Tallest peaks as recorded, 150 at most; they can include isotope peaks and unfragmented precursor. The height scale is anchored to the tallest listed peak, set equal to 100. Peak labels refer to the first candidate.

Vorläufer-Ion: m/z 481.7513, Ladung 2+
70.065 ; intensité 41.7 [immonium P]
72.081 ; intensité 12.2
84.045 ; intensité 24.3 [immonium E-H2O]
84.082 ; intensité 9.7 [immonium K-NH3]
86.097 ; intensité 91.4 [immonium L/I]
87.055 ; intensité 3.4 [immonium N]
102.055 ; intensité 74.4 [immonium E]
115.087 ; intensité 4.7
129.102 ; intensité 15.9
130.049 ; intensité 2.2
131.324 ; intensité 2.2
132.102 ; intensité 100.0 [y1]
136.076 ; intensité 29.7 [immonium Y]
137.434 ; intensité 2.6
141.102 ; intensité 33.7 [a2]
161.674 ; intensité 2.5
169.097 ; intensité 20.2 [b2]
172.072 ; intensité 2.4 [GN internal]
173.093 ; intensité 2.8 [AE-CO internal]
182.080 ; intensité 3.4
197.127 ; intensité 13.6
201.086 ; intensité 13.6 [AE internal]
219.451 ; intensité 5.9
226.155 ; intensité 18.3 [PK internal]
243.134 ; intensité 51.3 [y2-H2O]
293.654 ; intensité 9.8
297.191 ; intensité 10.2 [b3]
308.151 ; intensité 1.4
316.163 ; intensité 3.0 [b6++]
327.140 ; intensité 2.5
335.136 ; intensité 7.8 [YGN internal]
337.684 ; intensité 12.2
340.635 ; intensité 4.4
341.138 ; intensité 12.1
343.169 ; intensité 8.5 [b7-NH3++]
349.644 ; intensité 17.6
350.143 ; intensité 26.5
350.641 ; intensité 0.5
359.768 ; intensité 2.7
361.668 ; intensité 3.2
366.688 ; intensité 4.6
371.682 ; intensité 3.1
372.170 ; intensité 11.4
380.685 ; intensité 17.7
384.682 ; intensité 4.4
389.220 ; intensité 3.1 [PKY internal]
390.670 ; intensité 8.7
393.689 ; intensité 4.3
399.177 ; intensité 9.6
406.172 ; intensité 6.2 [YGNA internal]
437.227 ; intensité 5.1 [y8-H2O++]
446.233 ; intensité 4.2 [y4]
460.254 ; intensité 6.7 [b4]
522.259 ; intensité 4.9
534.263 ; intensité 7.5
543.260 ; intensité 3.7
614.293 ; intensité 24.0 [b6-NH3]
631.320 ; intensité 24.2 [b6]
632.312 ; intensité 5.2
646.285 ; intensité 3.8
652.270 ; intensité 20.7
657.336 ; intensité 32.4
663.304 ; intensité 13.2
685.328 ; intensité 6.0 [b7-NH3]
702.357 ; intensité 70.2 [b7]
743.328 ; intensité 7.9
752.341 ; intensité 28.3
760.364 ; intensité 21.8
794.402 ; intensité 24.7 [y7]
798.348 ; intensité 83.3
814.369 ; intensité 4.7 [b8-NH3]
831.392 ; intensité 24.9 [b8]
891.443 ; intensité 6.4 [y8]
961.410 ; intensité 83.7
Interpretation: APKYGNAEL - confident
Modified residues: none
Precursor error: +1.2 ppm
Explained intensity: 58%
Bond coverage: 8 of 8
Observed mass: 961.488 Da
Stretches of unproven order: none

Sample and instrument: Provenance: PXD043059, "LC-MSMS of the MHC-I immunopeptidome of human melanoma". Sample: Homo sapiens. Sample details: extract: MHC class I immunoprecipitated peptides. Undigested sample; no protease applied. The measurements were made on orbitrap.